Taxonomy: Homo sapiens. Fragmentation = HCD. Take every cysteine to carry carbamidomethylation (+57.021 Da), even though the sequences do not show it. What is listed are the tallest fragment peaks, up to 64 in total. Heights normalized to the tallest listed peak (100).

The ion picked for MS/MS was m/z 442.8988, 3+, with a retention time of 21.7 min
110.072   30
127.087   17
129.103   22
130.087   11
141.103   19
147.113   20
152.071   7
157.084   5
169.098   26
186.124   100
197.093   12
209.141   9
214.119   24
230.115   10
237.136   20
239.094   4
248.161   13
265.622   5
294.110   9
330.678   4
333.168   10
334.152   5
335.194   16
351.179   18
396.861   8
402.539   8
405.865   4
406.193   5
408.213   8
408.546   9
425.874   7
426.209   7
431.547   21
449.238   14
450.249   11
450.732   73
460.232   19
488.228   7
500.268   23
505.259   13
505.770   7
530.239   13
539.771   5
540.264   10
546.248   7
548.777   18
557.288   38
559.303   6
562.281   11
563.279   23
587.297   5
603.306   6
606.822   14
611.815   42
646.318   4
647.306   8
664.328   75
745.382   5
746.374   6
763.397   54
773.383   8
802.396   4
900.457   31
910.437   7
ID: NVNVHVTNNSTK
Reliability: 0.99
Alternatives: nothing close
Modifications: none; Chemical formula: C54H91N19O20; Cleavages seen: 11 of 11
What each peak is:
186.12	a2+
664.33	y6+
450.73	y8++
763.40	y7+
557.29	y10++
900.46	y8+
110.07	immonium H
214.12	b2+
563.28	y5+
500.27	y9++
129.10	y1-H2O+
237.14	int(VH)
147.11	y1+
351.18	int(NVH)
548.78	y10-NH3++
335.19	y3+
449.24	y4+
606.82	y11++
248.16	y2+
197.09	b2-NH3+
450.25	int(VNVH)
130.09	y1-NH3+
540.26	b10++
209.14	int(VH-CO)
647.31	y6-NH3+
546.25	y5-NH3+
746.37	y7-NH3+
745.38	y7-H2O+